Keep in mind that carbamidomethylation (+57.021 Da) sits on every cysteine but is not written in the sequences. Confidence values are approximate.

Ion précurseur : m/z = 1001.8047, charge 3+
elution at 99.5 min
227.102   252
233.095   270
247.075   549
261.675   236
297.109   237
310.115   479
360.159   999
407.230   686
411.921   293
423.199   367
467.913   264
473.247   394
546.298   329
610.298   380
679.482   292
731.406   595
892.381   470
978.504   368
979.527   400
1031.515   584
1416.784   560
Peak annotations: 407.230 (y3+ +PYK); 731.406 (y6+ +PLN); 310.115 (b3+ +N[+0.9840]HG); 423.199 (b4+ +I); 892.381 (b8+); 610.298 (b11++ +IIT)
Candidate: N[+0.9840]HGIPEENIITMMYDDVANNPLNPYK
Confidence: 0.55
Also possible: none
Measured neutral mass: 3002.392 Da

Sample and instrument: Apparently 1 µg total protein injected on a Q Exactive with a 12 cm column at room temperature; acetic acid may have been used in extraction. The protein sample was treated with trypsin for digestion. Fragmented by HCD.